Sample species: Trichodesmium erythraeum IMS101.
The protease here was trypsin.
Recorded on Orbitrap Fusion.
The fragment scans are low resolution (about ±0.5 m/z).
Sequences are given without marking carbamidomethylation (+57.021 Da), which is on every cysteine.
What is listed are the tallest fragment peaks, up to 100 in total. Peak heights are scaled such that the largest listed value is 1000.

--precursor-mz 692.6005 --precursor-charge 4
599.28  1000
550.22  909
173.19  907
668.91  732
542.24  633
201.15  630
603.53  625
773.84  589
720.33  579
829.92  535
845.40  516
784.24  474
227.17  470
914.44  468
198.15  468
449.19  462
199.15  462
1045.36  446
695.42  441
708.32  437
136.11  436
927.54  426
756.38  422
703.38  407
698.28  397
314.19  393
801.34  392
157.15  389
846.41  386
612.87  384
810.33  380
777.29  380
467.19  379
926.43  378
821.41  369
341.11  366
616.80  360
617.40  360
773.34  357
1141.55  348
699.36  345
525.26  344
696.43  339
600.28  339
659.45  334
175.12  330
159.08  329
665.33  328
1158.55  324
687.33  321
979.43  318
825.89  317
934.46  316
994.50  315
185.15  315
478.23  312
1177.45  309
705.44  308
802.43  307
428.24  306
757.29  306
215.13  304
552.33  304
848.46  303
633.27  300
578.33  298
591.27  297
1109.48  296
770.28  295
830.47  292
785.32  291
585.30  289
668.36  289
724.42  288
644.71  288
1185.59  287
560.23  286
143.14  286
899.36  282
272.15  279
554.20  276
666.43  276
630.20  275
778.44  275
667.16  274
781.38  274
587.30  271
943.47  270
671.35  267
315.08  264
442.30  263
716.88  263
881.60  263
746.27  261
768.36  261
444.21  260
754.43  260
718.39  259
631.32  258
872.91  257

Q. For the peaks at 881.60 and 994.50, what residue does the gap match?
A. That is a gap of 112.90, so it matches leucine or isoleucine (L/I) (residue mass 113.08).

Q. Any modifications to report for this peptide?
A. Yes, the peptide carries oxidation on M20.

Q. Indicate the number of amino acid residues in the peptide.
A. 24 amino acid residues.

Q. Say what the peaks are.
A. 173.19 (a2); 175.12 (y1); 201.15 (b2); 272.15 (b3); 442.30 (y7²⁺); 449.19 (y3); 550.22 (y4); 667.16 (b6); 668.36 (y11²⁺); 716.88 (b13²⁺); 768.36 (b7); 773.34 (b14²⁺); 784.24 (y6); 785.32 (y6 iso1); 829.92 (b15²⁺); 881.60 (b8); 943.47 (b17²⁺); 994.50 (b9); 1109.48 (y9)

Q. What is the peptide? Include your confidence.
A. SLAEEHTIILSTHILPEVSM[+15.9949]TCNR
Conf.: firm
Alternatives: none

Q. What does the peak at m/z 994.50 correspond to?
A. The ion observed at m/z 994.50 is b9. It represents the first 9 residues (SLAEEHTII), charge 1+.